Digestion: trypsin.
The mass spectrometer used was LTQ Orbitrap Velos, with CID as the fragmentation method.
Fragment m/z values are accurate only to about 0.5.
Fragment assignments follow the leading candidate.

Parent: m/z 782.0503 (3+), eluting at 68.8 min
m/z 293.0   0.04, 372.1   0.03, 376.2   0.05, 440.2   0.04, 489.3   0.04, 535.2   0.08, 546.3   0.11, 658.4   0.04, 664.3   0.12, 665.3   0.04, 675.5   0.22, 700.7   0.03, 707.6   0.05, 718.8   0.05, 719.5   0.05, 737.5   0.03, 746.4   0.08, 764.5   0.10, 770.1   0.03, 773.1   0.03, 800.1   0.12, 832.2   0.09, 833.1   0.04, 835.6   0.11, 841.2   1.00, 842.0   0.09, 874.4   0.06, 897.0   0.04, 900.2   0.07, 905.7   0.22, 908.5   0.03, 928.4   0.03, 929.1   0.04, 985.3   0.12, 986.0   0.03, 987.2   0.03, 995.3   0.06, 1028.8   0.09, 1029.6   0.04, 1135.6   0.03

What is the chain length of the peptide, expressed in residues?
Number of residues: 22.

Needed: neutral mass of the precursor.
Taking the proton mass 1.00728 off the m/z and then multiplying by 3 gives 2343.129 Da.

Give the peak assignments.
b3 at 372.1; y3 at 376.2; y4 at 489.3; b4 at 535.2; y5 at 546.3; b5 at 664.3; b5 isotope at 665.3; y14^2+ or y6 at 675.5; y15^2+ at 718.8; y7 at 746.4; b14^2+ at 764.5; b15^2+ at 800.1; y17-18^2+ at 832.2; b16^2+ at 835.6; y17^2+ at 841.2; y9 at 874.4; y18^2+ at 905.7; b7 at 908.5; b19^2+ at 985.3; b20^2+ at 1028.8; y12-18 at 1135.6

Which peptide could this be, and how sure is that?
  [-17.0265]-QIFYEPFSPVHAAGAAEGISNR	near certain

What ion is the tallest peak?
The identity of the m/z 841.2 peak is y17^2+: the last 17 residues (PFSPVHAAGAAEGISNR), charge 2+.